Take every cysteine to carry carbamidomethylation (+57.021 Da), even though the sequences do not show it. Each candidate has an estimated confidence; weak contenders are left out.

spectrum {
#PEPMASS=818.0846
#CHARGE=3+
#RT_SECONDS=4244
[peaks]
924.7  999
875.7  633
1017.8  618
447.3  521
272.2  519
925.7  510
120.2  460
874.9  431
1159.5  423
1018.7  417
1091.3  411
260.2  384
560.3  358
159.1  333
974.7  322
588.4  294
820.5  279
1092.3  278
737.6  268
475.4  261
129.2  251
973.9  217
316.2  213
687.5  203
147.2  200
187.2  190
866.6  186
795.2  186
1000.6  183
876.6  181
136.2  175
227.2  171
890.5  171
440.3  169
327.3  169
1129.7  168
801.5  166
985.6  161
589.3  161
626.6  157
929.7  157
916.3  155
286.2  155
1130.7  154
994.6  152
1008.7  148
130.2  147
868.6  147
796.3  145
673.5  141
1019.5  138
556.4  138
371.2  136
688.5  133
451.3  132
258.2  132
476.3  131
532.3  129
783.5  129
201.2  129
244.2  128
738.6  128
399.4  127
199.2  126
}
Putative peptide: TGLFSVVCDSQEEANKVLSQIK
Certainty: 0.99
Mods: only the fixed ones; Elemental formula: C105H174N28O37S; Monoisotopic mass: 2451.2315 Da; Mass error: +0.2 ppm; Explained intensity: 42%; Backbone bonds with an ion: 15 of 21; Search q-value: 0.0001; Taxon: Exaiptasia diaphana; Observed mass: 2451.232 Da
Annotated peaks:
924.7: y16++
1017.8: y18++
272.2: b3
120.2: imm(F)
874.9: y15++
1091.3: y19++
260.2: y2
159.1: b2
588.4: y5
737.6: y13++
475.4: y4
129.2: y1-H2O
687.5: y6
147.2: y1
795.2: y14++
1000.6: y9
1129.7: y10
929.7: y8
1008.7: y18-H2O++
244.2: a3

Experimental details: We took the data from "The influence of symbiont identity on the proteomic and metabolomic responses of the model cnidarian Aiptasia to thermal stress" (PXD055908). organism=Exaiptasia diaphana. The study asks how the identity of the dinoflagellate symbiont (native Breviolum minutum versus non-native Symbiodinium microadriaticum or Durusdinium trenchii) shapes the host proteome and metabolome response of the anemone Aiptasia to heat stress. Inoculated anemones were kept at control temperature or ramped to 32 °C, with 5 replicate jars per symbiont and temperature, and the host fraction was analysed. Proteolytic enzyme: trypsin. Tandem mass spectra were obtained on Orbitrap Fusion Lumos by means of HCD fragmentation. Low-resolution MS/MS; allow 0.5 m/z on fragment masses.